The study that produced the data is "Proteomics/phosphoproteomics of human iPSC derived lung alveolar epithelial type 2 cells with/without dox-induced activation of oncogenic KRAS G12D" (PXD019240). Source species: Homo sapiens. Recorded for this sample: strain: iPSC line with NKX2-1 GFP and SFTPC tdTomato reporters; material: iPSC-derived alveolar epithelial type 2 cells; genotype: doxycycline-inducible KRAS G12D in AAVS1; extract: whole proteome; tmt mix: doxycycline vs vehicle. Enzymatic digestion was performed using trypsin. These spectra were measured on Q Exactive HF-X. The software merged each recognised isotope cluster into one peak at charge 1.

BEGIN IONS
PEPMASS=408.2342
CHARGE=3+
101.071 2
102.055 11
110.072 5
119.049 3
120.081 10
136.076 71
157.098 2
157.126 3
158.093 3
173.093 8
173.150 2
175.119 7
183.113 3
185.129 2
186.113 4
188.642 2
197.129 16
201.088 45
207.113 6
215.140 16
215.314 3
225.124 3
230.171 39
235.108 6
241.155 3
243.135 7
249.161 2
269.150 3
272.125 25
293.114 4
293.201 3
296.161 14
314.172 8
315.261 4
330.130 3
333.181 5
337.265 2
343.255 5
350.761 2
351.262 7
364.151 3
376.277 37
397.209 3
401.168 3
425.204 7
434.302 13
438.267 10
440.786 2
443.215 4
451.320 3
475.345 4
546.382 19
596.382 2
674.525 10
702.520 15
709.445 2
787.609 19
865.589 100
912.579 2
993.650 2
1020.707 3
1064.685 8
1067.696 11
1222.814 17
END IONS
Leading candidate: EIAEAYLGK[TMT6plex]
Posterior probability: 99%
Alternatives: none close
Modified residues: a TMT 6/10/11-plex tag on K9 | Precursor mass error: -0.0 ppm | Explained intensity: 40% | Cleavages seen: 6 of 8 | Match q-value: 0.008 | Protein match: Heat shock cognate 71 kDa protein (HSPA8, P11142) | Position in protein: 129-137
Explained peaks:
- y1, 376.28
- y1(2+), 188.64
- y3, 546.38
- y4, 709.45
- b2, 243.14
- b3, 314.17
- b4, 443.22
- b2-H2O, 225.12
- b3-H2O, 296.16
- b4-H2O, 425.20
- a1, 102.06
- a2, 215.14
- int. AEA, 272.13
- int. EAY, 364.15
- imm(Y), 136.08
- intact tag, 230.17